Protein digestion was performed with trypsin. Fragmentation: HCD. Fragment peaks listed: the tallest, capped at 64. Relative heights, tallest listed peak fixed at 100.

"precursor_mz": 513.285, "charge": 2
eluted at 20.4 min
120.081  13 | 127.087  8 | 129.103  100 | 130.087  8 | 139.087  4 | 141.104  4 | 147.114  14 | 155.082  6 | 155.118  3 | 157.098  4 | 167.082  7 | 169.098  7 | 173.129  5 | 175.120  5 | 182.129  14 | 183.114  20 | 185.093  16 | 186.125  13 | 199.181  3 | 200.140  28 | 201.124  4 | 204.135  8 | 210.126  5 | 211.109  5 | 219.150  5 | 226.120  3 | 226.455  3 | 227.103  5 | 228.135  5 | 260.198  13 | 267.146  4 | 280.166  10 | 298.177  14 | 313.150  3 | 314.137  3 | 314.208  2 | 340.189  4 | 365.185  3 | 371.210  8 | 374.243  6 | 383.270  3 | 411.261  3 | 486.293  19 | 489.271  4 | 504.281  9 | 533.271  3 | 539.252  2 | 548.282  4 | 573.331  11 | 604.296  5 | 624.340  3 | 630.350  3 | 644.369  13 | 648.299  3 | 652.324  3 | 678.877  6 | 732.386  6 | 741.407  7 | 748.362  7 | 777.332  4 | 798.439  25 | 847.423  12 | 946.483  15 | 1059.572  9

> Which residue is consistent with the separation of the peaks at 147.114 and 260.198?
The two peaks differ by 113.084; this matches leucine or isoleucine (L/I), residue mass 113.084.

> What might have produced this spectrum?
  QVGPASPEIK | confident, 99%

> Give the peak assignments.
y_1-H2O at 129.103, a_2 at 200.140, y_8 at 798.439, y_4 at 486.293, y_1 at 147.114, y_6 at 644.369, y_2 at 260.198, y_5 at 573.331, parent-H2O++ at 504.281, y_7++ at 371.210, y_1-NH3 at 130.087, b_8-H2O at 748.362, b_2 at 228.135, b_2-H2O at 210.126, b_2-NH3 at 211.109, int(PEI) at 340.189, b_3-H2O at 267.146, int(SPE) at 314.137, int(GPAS) at 313.150, int(GPA) at 226.120, b_4-NH3 at 365.185

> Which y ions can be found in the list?
y1, y2, y4, y5, y6, y7 and y8.